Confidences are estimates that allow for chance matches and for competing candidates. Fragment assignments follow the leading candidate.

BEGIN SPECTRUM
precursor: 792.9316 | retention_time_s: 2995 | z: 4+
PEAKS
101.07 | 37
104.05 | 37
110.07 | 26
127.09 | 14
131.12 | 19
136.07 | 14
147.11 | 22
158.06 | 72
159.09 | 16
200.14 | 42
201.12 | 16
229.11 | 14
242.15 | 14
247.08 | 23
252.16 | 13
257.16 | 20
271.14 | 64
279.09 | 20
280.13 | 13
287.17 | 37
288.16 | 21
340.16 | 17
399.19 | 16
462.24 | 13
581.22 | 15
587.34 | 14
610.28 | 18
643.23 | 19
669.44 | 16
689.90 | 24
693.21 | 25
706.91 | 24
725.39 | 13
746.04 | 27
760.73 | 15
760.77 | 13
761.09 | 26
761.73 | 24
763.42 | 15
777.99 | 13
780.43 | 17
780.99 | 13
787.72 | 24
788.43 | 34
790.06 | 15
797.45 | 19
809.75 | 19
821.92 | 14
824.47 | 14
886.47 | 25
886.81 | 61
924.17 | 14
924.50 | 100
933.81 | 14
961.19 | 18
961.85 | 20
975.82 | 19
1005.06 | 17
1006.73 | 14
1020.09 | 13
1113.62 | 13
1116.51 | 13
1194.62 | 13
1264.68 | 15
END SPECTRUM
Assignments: no assignments
Sequences that fit: unknown
Measured neutral mass: 3167.697 Da

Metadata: Organism(s): Homo sapiens. Recorded for this sample: strain: HepaRG; material: differentiated HepaRG cells. Digestion of the proteins employed trypsin. The instrument in this experiment was 6550 iFunnel Q-TOF LC/MS.